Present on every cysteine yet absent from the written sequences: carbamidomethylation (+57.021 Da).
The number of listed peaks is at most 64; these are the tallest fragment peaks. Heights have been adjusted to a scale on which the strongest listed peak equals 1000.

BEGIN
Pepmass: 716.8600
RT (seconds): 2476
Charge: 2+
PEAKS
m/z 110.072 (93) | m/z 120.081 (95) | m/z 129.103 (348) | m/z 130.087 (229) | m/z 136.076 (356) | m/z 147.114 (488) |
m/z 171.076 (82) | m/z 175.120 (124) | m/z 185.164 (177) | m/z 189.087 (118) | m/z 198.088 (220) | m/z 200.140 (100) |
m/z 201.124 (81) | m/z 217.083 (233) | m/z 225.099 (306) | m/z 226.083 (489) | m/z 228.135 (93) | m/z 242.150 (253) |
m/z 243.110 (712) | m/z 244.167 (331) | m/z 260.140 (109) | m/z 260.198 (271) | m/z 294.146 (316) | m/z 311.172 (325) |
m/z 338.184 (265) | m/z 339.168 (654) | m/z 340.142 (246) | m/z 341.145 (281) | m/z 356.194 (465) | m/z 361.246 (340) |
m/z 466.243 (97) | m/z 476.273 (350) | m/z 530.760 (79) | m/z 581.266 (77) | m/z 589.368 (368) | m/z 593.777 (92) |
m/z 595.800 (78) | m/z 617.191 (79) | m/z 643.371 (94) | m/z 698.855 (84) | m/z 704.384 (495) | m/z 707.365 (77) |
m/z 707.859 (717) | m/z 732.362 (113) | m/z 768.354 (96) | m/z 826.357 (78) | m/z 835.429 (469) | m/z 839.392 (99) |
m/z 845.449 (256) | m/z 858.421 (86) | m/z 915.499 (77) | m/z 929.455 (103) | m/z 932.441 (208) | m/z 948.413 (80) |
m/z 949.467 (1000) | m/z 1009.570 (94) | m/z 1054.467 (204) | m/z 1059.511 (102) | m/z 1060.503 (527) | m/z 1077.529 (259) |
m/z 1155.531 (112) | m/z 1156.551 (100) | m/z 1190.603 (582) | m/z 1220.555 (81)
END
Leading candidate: QNLQNMDLDTIK [99%]
Modifications: none | Molecular formula: C59H101N17O22S | From protein: Complexin-4 (CPLX4, Q7Z7G2) | Protein's organism: Homo sapiens | Precursor neutral mass: 1431.705 Da
Ions assigned: {"147.114": "y1", "260.198": "y2", "361.246": "y3", "476.273": "y4", "704.384": "y6", "835.429": "y7", "949.467": "y8", "1077.529": "y9", "1190.603": "y10", "243.110": "b2", "356.194": "b3", "129.103": "y1-H2O", "130.087": "y1-NH3", "932.441": "y8-NH3", "1059.511": "y9-H2O", "1060.503": "y9-NH3", "530.760": "y9-NH3++", "225.099": "b2-H2O", "226.083": "b2-NH3", "338.184": "b3-H2O", "339.168": "b3-NH3", "466.243": "b4-H2O", "581.266": "b5-NH3", "826.357": "b7-H2O", "1054.467": "b9-H2O", "707.859": "parent-H2O++", "189.087": "int. DT-CO", "200.140": "int. NL-CO", "217.083": "int. DT", "228.135": "int. NL", "242.150": "int. LQ"}

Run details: The sample was taken from Homo sapiens. For these spectra the fragmentation method was HCD.